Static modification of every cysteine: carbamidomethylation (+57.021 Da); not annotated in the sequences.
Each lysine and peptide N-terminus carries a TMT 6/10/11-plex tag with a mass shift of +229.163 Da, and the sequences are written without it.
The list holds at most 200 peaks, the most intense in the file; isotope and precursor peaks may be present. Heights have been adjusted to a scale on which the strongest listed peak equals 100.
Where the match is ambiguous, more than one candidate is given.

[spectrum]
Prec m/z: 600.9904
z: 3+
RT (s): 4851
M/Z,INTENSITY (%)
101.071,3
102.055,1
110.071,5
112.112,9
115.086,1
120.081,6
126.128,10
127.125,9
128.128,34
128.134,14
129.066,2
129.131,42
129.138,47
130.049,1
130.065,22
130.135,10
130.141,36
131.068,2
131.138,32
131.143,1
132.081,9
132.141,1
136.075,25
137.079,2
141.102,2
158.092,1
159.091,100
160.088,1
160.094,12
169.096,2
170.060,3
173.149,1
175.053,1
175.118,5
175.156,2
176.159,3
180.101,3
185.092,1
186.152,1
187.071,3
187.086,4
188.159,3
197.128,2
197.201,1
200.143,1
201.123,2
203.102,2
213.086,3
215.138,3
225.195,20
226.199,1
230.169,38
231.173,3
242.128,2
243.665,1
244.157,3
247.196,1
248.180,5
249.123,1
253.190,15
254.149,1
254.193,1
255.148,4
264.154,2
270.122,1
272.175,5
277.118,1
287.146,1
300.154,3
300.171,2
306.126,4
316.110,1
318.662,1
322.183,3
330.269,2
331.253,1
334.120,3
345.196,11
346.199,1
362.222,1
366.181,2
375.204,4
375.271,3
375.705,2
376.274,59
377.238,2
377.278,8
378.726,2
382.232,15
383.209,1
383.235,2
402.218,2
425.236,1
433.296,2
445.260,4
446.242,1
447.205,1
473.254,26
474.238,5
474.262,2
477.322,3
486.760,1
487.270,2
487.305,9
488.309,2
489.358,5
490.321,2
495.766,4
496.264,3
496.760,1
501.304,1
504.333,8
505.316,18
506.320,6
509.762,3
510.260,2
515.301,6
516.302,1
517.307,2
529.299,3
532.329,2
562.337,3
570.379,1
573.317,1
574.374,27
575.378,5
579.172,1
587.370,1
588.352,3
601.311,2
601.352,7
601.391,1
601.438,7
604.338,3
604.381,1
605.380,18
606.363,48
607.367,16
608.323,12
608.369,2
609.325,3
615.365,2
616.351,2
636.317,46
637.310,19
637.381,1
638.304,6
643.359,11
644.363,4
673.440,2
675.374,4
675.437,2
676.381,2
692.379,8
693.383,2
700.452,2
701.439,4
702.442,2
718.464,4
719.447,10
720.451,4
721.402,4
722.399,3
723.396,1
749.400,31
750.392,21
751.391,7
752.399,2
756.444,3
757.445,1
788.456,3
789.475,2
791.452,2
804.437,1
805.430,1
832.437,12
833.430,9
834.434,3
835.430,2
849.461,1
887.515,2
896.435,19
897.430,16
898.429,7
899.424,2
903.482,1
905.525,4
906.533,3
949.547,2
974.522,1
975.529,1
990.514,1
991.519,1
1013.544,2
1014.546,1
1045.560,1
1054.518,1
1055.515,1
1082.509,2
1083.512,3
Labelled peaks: [(376.27, "y1"), (505.32, "y2"), (606.36, "y3"), (719.45, "y4"), (905.53, "y5"), (345.20, "b1"), (473.25, "b2"), (636.32, "b3"), (749.40, "b4"), (896.44, "b5"), (1082.51, "b6"), (487.31, "y2-H2O"), (588.35, "y3-H2O"), (701.44, "y4-H2O"), (887.52, "y5-H2O"), (832.44, "b5-CH4SO"), (445.26, "a2"), (608.32, "a3"), (721.40, "a4"), (1054.52, "a6"), (197.13, "LT-H2O internal"), (215.14, "LT internal"), (272.18, "WL-CO internal"), (300.17, "WL internal"), (306.13, "M[Oxidation]W-CO internal"), (334.12, "M[Oxidation]W internal"), (447.21, "LM[Oxidation]W internal"), (101.07, "imm(Q)"), (136.08, "imm(Y)"), (159.09, "imm(W)"), (230.17, "tag ion"), (126.13, "reporter"), (127.13, "reporter"), (128.13, "reporter"), (128.13, "reporter"), (129.13, "reporter"), (129.14, "reporter"), (130.14, "reporter"), (130.14, "reporter"), (131.14, "reporter"), (131.14, "reporter"), (132.14, "reporter isotope"), (137.08, "imm(Y) isotope"), (160.09, "imm(W) isotope"), (231.17, "tag ion isotope"), (346.20, "b1 isotope"), (377.28, "y1 isotope"), (474.26, "b2 isotope"), (488.31, "y2-H2O isotope"), (506.32, "y2 isotope"), (607.37, "y3 isotope"), (608.37, "y3 2nd isotope"), (609.33, "a3 isotope"), (702.44, "y4-H2O isotope"), (720.45, "y4 isotope"), (722.40, "a4 isotope"), (723.40, "a4 2nd isotope"), (906.53, "y5 isotope"), (1055.52, "a6 isotope")]
Proposed peptides:
#1 DQYLM[Oxidation]WLTQ[Deamidated]K | 98%
Molecular formula: C77[13C]8H131N15[15N]2O23S; Calculated mass: 1799.9534 Da; Error: -2.2 ppm; Share of listed intensity explained: 61%; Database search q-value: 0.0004; Species: Mus musculus; Residues whose order the peaks leave open: none

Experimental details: Organism(s): Mus musculus. Sample details: material: CD4+ T cell blasts; extract: streptavidin affinity purification; mixed: p110δ-AviTag vs control pull-down, unstimulated vs TCR-stimulated. Proteolysis was carried out with trypsin. How were the spectra acquired? On Q Exactive Plus, using HCD.